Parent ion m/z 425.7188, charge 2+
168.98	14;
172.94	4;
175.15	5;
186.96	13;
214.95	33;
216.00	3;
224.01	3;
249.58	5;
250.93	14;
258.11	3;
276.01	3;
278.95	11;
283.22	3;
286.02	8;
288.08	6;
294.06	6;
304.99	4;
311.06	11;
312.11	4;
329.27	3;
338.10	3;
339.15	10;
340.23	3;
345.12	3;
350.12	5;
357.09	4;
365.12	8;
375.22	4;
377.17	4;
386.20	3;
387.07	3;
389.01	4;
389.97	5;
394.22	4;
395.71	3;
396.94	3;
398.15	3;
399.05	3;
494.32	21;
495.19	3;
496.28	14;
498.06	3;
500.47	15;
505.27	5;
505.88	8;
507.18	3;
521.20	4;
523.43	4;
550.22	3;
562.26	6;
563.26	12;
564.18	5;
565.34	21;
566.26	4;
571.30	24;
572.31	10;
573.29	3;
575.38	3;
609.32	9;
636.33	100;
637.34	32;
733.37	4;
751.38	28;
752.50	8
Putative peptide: VDAAEAFK
P(correct): 99%
Chemical formula: C38H59N9O13 | Calculated monoisotopic mass: 849.4232 Da | Precursor error: -0.2 ppm | Bond coverage: 6 of 7 | Order taken from the database: F7-K8
Peak identities: a2 186.96; b2 214.95; a3 258.11; b3 286.02; y2 294.06; b4-H2O 339.15; b4 357.09; y3 365.12; y4 494.32; y4 13C 495.19; y5 565.34; y5 13C 566.26; y6 636.33; y6 13C 637.34; y7-H2O 733.37; y7 751.38; y7 13C 752.50

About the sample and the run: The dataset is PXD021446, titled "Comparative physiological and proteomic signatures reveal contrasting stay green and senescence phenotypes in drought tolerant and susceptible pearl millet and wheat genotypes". Species in the dataset: Triticum aestivum and [Pennisetum] glaucum subsp. monodii. Sample details: extract: total protein, SDS-PAGE pre-fractionated, in-gel tryptic digest. Digestion: trypsin. The fragmentation method was CID, and the measurements were made on LTQ Orbitrap Elite. Expect fragment mass errors of up to 0.5 m/z.